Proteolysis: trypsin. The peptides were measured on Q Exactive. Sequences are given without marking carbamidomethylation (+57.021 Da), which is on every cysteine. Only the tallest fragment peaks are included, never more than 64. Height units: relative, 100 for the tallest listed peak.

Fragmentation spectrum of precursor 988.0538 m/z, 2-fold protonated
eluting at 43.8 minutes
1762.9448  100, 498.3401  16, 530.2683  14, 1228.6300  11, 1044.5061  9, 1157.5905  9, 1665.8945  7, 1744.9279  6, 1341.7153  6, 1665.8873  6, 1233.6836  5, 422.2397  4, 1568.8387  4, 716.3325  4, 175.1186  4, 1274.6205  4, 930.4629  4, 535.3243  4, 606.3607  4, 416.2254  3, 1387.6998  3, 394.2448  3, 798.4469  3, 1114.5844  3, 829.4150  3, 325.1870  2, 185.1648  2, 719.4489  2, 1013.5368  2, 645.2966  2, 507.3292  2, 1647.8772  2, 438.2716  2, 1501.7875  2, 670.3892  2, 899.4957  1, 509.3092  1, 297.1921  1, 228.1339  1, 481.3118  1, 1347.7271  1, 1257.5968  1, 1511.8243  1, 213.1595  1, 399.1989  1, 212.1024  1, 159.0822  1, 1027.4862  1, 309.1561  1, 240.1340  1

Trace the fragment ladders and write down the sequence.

Neutral precursor mass: 1974.093 Da, from m/z 988.0538 at charge 2+.

y series from the C-terminal end, starting value H2O + H+ (19.018):
y1 175.1186: +156.1008 = R
y(n) 416.2254: +241.1068 = a gap, left open
y(n) 530.2683: +114.0429 = N
y(n) 645.2966: +115.0283 = D
y(n) 716.3325: +71.0359 = A
y(n) 829.4150: +113.0825 = L/I
y(n) 930.4629: +101.0479 = T
y(n) 1044.5061: +114.0432 = N
y(n) 1157.5905: +113.0844 = L/I
y(n) 1228.6300: +71.0395 = A
y(n) 1341.7153: +113.0853 = L/I
y(n) 1511.8243: +170.1090 = a gap consistent with A + V, or G + L/I
y(n) 1568.8387: +57.0144 = G
y(n) 1665.8945: +97.0558 = P
y(n) 1762.9448: +97.0503 = P
Subtracting the last y ion from MH+: 212.16 = a gap consistent with L/I + V

That gives (212.16 Da)PPG(170.1090 Da)LALNTLADN(241.1068 Da)R; these steps do not settle the rest. Read L as L or I.

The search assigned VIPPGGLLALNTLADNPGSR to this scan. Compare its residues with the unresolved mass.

Gap 212.16 -> VI (212.152)
Gap 170.1090 -> GL (170.106)
Gap 241.1068 -> PGS (241.106)
Calculated mass 1974.090 Da; observed 1974.093 Da.

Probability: 99%
Assignments: 175.1186 [y1+], 416.2254 [y4+], 530.2683 [y5+], 645.2966 [y6+], 716.3325 [y7+], 829.4150 [y8+], 930.4629 [y9+], 1044.5061 [y10+], 1157.5905 [y11+], 1228.6300 [y12+], 1341.7153 [y13+], 1511.8243 [y15+], 1568.8387 [y16+], 1665.8945 [y17+], 1762.9448 [y18+], 213.1595 [b2+], 399.1989 [y4-NH3+], 1027.4862 [y10-NH3+], 1647.8772 [y17-H2O+], 1744.9279 [y18-H2O+], 185.1648 [a2+], 212.1024 [NP internal], 228.1339 [LN internal], 309.1561 [PPGG internal], 325.1870 [PGGL internal], 422.2397 [PPGGL internal], 438.2716 [PGGLL internal], 509.3092 [PGGLLA internal], 535.3243 [PPGGLL internal]